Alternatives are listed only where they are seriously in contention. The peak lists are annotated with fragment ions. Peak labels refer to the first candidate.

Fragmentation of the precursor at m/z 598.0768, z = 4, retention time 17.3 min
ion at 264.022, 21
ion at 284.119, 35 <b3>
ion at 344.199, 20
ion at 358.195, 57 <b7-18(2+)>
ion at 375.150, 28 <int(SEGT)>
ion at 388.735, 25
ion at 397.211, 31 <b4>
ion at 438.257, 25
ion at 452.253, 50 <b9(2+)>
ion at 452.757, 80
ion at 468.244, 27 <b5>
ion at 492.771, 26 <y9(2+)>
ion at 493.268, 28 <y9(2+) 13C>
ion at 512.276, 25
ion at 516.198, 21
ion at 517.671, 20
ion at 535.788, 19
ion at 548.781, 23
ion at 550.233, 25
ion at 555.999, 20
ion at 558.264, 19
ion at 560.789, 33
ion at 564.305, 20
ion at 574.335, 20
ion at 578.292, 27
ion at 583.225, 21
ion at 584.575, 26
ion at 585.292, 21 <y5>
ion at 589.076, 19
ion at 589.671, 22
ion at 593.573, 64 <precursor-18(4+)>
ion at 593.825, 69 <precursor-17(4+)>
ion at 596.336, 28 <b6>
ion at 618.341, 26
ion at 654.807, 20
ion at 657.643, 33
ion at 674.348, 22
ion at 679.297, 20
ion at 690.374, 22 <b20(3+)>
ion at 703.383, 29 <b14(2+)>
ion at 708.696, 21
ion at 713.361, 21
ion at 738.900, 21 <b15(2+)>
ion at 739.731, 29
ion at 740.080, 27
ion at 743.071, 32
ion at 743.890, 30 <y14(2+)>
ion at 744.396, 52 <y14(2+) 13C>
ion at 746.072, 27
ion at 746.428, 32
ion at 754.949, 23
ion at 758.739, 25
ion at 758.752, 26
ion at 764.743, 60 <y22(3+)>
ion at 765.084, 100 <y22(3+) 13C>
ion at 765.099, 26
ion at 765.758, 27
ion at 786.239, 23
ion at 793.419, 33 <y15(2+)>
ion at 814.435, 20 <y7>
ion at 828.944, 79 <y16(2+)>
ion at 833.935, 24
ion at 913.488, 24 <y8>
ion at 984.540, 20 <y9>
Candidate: PGELAKHAVSEGTKAVTKYTSSK
How sure: high
Formula: C104H173N29O35

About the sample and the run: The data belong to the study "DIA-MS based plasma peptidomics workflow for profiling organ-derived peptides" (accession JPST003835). The sample material stems from Mus musculus. The sample: material: pancreas; extract: endogenous peptide extract. Protease: none. Note that the instrument was timsTOF HT.